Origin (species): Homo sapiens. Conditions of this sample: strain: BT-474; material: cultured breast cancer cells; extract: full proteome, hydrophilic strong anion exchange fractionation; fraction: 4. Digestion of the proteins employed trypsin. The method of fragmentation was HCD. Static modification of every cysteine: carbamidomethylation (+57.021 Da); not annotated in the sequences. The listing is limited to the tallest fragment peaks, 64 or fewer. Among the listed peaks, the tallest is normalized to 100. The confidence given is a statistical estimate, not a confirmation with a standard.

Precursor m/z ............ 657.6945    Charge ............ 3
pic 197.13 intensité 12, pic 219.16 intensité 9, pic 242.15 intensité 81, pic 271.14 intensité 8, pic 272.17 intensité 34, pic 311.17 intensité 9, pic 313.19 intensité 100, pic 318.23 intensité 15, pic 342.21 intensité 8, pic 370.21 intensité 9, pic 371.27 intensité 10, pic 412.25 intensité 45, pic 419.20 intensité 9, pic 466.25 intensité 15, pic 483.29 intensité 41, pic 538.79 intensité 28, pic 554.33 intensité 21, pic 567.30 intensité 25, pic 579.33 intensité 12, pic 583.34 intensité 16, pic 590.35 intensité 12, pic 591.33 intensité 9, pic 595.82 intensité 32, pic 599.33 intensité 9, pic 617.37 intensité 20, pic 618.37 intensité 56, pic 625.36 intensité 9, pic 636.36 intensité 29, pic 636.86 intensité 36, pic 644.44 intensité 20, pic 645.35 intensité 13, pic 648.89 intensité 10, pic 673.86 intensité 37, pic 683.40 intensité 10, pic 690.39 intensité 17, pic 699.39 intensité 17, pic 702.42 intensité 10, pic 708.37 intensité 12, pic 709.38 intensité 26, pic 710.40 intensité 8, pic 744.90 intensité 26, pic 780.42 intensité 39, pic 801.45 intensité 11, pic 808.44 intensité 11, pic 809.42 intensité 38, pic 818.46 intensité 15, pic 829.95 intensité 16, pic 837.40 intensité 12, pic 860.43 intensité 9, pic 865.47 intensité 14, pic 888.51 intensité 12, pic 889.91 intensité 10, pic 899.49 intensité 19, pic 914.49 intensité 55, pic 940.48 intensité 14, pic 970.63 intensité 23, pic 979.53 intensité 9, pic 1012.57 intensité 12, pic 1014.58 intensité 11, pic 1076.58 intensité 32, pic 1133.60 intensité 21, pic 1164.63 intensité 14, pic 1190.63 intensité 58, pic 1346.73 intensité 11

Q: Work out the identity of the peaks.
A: y2 +PR (272.17); y4 +GH (466.25); y5 +L (579.33); y6 +E (708.37); y7 +T (809.42); y9 +GL (979.53); y10 +P (1076.58); y10++ (538.79); y11 +G (1133.60); y11++ (567.30); y12 +G (1190.63); y12++ (595.82); y13++ +V (645.35); y14++ +G (673.86); y15++ +A (709.38); y16++ +A (744.90); y17++ +A (780.42); y18++ +V (829.95); y19++ +A (865.47); b2 +[+43.0058]-VV (242.15); b3 +A (313.19); b4 +V (412.25); b5 +A (483.29); b6 +A (554.33); b7 +A (625.36); internal-AAAG (271.14); internal-VGGP (311.17)

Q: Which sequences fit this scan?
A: [+43.0058]-VVAVAAAGVGGPGLTELGHPR, 0.99

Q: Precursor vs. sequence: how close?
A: The deviation from the calculated m/z of 657.6972 is -4.1 ppm.

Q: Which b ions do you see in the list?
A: b2, b3, b4, b5, b6 and b7.

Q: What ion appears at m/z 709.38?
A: Assignment for m/z 709.38: y15++, i.e. the last 15 residues (AGVGGPGLTELGHPR), charge 2+.